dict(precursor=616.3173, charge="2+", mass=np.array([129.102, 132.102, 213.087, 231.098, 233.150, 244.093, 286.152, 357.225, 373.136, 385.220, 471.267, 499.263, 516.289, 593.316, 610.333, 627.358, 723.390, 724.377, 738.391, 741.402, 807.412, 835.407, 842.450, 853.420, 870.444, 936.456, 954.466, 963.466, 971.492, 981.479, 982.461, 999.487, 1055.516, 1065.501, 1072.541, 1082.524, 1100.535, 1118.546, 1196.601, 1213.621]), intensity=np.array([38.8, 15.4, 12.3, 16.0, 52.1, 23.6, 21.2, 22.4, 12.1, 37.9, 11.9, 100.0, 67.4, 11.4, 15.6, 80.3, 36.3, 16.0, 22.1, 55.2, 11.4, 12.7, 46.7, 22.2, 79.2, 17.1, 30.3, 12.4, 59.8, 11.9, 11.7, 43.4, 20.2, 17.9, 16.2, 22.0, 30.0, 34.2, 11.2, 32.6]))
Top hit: REVNKNEETL, confident
Calculated monoisotopic mass: 1230.6204 Da
Mass error: -0.3 ppm
Cleavages seen: 8 of 9
Protein match: V-type proton ATPase 116 kDa subunit a 1 (unc-32, P30628)
Location: 121-130
Residues the ladder does not order: R1-E2
Fragment matches: [(499.26, "b4"), (627.36, "b5"), (870.44, "b7"), (971.49, "a8"), (741.40, "b6"), (233.15, "y2"), (842.45, "a7"), (999.49, "b8"), (385.22, "b3"), (723.39, "b6-18"), (1100.54, "b9"), (244.09, "int(NE)"), (357.23, "a3"), (853.42, "b7-17"), (1082.52, "b9-18"), (286.15, "b2"), (1072.54, "a9"), (231.10, "int(ET)"), (724.38, "b6-17"), (610.33, "b5-17"), (132.10, "y1"), (213.09, "int(ET-18)"), (373.14, "int(NEE)"), (981.48, "b8-18"), (471.27, "a4"), (982.46, "b8-17")]

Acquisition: The biological material was derived from Caenorhabditis elegans. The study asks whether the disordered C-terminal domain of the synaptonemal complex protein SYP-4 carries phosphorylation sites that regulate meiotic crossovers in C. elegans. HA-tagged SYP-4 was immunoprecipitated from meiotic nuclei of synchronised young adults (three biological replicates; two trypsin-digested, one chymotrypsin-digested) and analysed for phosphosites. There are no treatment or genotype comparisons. Sample conditions: strain: syp-4::ha(ie29); gfp::cosa-1(meIs8); genotype: HA-tagged SYP-4, GFP-tagged COSA-1; material: meiotic nuclei from germline; time: young adult (48 hours after L1); medium: peptone-enriched nematode growth medium with E. coli OP50; treatment: bait: anti-HA antibody (SYP-4::HA); extract: anti-HA immunoprecipitation, in-gel digestion. Proteolysis was carried out with chymotrypsin.